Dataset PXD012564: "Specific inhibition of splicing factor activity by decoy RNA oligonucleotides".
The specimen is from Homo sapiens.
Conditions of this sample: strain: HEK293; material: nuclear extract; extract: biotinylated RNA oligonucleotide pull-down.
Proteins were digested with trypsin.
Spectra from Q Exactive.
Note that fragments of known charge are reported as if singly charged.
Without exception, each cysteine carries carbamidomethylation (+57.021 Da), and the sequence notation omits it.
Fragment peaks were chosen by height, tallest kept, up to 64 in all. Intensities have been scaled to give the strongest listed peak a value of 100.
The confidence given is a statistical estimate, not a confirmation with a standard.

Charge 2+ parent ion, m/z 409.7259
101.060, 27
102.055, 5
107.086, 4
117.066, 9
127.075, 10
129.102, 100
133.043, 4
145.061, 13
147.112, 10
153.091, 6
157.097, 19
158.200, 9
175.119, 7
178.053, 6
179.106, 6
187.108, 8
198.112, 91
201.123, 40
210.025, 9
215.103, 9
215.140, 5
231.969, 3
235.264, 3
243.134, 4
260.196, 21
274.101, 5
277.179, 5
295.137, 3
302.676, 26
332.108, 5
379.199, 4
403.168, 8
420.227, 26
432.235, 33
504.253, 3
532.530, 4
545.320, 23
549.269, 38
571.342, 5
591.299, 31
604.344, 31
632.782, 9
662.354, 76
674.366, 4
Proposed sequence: GVIECLK
Reliability: 99%
Chemical formula: C35H63N9O11S
Share of listed intensity explained: 39%
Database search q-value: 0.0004
Taxon: Homo sapiens
Neutral mass: 817.437 Da
Residues whose order the peaks leave open: G1-V2
Labelled peaks: immonium E 102.06, a2 129.10, immonium C(cam) 133.04, y1 147.11, b2 157.10, y2 260.20, y3 420.23, y4 549.27, y5 662.35